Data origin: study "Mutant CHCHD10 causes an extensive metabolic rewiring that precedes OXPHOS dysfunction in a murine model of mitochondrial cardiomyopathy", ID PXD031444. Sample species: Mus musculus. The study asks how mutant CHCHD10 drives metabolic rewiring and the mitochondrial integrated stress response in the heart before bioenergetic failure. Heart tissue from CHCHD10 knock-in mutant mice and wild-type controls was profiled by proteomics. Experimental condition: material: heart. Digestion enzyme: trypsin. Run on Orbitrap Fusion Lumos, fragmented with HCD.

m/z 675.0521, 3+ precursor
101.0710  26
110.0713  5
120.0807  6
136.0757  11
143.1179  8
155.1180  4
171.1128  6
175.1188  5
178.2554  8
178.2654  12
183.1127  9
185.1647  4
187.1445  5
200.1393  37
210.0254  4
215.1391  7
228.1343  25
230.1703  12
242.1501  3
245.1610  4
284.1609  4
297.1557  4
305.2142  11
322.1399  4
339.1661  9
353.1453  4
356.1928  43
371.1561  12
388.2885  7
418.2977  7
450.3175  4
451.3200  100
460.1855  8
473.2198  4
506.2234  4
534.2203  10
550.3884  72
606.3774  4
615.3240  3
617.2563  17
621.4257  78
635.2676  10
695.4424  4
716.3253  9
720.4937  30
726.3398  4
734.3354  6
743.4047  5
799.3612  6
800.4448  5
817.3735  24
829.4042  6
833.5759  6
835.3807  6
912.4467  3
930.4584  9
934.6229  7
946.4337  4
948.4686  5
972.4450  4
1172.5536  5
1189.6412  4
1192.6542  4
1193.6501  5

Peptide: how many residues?
It has 16 residues.

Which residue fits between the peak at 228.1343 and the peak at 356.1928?
The step is 128.0585; glutamine (Q) has residue mass 128.0586 and matches it.

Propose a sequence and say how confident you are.
1. NLQPGSEYTVTLVAVK[TMTpro] (99%)

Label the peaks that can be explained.
451.3200 = y1; 550.3884 = y2; 621.4257 = y3; 720.4937 = y4; 833.5759 = y5; 934.6229 = y6; 228.1343 = b2; 356.1928 = b3; 726.3398 = b7; 339.1661 = b3-NH3; 972.4450 = b9-H2O; 1172.5536 = b11-H2O; 200.1393 = a2; 143.1179 = int(VA-CO); 171.1128 = int(VA); 187.1445 = int(TL-CO); 215.1391 = int(TL); 242.1501 = int(LQ); 371.1561 = int(PGSE); 534.2203 = int(PGSEY); 635.2676 = int(PGSEYT); 101.0710 = Imm-Q; 136.0757 = Imm-Y; 305.2142 = whole tag